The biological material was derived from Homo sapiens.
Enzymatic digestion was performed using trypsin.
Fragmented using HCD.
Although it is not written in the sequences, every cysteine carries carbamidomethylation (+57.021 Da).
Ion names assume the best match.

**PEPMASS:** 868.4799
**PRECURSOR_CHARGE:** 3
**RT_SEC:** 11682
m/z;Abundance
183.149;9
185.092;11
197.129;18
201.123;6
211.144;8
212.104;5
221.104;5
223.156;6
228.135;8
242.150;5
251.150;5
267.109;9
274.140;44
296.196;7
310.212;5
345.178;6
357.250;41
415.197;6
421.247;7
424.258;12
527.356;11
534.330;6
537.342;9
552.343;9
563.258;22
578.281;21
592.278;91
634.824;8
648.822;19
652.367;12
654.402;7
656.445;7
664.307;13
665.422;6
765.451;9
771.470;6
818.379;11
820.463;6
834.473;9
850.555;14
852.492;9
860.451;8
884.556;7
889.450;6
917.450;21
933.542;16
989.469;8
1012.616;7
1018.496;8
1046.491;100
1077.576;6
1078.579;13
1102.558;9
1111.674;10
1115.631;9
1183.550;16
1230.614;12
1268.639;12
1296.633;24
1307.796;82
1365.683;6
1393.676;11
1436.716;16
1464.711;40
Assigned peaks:
* 183.15 = internal IP-CO
* 197.13 = internal PV
* 201.12 = internal LS
* 211.14 = internal IP
* 223.16 = internal HI-CO
* 228.14 = internal VQ
* 242.15 = internal QI
* 251.15 = internal HI
* 267.11 = internal EH
* 296.20 = internal PVV
* 310.21 = internal IPV
* 357.25 = y3
* 424.26 = internal PVVQ
* 537.34 = internal PVVQI
* 563.26 = b4
* 592.28 = b10²⁺
* 648.82 = b11²⁺
* 652.37 = internal PVVQID
* 654.40 = y12²⁺
* 664.31 = b5
* 771.47 = y7
* 818.38 = b7
* 860.45 = b15²⁺
* 889.45 = a8
* 917.45 = b8
* 1018.50 = a9
* 1046.49 = b9
* 1111.67 = y10
* 1183.55 = b10
* 1268.64 = a11
* 1296.63 = b11
* 1307.80 = y12
* 1393.68 = b12
Sequence: RYQDTPGVEHIPVVQIDLSVPLK
Certainty: very high
Elemental formula: C118H191N31O35
Precursor error: +2.3 ppm
Backbone bonds with an ion: 12 of 22
Protein: AP-3 complex subunit delta-1 (AP3D1, O14617)
Position in protein: 692-714
Taxon: Homo sapiens
Residues whose order the peaks leave open: R1-D4, P6-G7, V14-Q15, D17-V20, P21-K23